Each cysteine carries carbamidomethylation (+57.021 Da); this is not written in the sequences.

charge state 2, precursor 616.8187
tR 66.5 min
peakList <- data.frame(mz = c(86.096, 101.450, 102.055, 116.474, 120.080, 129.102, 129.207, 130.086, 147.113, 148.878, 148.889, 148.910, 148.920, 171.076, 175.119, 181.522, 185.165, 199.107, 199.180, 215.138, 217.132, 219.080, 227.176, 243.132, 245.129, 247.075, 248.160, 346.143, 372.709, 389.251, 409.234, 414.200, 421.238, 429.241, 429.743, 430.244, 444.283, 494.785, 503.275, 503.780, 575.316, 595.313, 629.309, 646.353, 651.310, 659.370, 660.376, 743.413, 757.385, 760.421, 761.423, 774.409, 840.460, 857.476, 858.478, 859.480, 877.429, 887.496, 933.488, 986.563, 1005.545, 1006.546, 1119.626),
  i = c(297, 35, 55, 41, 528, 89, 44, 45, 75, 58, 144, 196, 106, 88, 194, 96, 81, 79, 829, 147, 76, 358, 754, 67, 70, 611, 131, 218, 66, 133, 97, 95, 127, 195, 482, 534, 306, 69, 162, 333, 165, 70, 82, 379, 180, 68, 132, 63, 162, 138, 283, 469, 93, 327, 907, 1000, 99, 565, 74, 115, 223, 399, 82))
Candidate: DMVLQAADITR (confidence 0.99)
Mods: none
Molecular formula: C51H89N15O18S
Error: -0.2 ppm
Backbone bonds with an ion: 7 of 10
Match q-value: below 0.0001
Protein: Transmembrane protein (TGME49_232000, A0A125YJJ8)
Species: Toxoplasma gondii
Residues the ladder does not order: D1-M2, A7-D8, I9-T10
Annotated peaks:
175.119	y1
389.251	y3
575.316	y5
646.353	y6
774.409	y7
887.496	y8
986.563	y9
247.075	b2
346.143	b3
757.385	y7-NH3
219.080	a2
86.096	imm(L/I)
Further peaks fit a co-eluting peptide: LLFPTNTPVTK, 2+, precursor 615.86. Ions: y1 147.113, b2 227.176, y2 248.160, y4 444.283, y6 659.370, y7 760.421, y8 857.476

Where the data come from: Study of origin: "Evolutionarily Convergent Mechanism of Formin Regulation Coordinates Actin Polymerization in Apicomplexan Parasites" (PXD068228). The sample originates from Toxoplasma gondii ME49. Recorded for this sample: strain: ME49; extract: in-gel tryptic digest. Protease used: trypsin. The peptides were measured on Orbitrap Eclipse.